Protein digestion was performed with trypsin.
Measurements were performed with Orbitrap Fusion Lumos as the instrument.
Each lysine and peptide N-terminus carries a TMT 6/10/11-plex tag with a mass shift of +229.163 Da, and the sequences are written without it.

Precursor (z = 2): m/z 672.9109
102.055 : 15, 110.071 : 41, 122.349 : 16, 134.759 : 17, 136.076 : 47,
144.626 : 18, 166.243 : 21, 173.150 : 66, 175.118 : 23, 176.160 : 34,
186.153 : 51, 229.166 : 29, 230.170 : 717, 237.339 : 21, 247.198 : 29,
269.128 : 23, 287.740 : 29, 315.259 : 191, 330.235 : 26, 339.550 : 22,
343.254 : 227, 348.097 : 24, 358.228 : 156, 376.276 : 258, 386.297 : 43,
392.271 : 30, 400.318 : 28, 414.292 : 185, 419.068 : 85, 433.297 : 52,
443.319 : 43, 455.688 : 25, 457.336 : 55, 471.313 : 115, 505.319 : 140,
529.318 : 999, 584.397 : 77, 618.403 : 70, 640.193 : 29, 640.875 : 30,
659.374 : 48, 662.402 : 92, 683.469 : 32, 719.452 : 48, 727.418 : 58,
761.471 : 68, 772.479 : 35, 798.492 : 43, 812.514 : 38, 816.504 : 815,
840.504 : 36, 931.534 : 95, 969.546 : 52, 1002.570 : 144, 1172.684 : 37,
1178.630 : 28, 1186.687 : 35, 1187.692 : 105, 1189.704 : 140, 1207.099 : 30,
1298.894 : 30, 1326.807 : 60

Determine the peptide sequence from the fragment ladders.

Precursor (2+) at m/z 672.9109: neutral mass 1343.807 Da.

y series, C-terminal end first, starting from the mass of water plus a proton (19.018):
y1 376.276: +357.258 = K(+229.16)
y2 505.319: +129.043 = E
y3 618.403: +113.084 = L/I
y4 719.452: +101.049 = T
y5 816.504: +97.052 = P
y6 931.534: +115.030 = D
y7 1002.570: +71.036 = A
MH+ minus the last y ion: 342.24 = L/I with the terminal +229.16

b series from the N-terminal end, starting value H+ (1.007):
b1 343.254: +342.247 = L/I with the terminal +229.16
b2 414.292: +71.038 = A
b3 529.318: +115.026 = D
b5 727.418: +198.100 = a gap that could be P + T
b6 840.504: +113.086 = L/I
b7 969.546: +129.042 = E
The last b ion falls 357.26 short of MH+ minus water, which corresponds to K(+229.16)

The spectrum is assigned to LADPTLEK, calculated mass 1343.807 Da. Note that the steps do not separate L from I.

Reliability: 99%
Interpreted peaks:
- y1, 376.276
- y2, 505.319
- y3, 618.403
- y4, 719.452
- y5, 816.504
- y6, 931.534
- y7, 1002.570
- b1, 343.254
- b2, 414.292
- b3, 529.318
- b5, 727.418
- b6, 840.504
- b7, 969.546
- y5-18, 798.492
- a1, 315.259
- a2, 386.297
- a6, 812.514
- imm E, 102.055
- intact tag, 230.170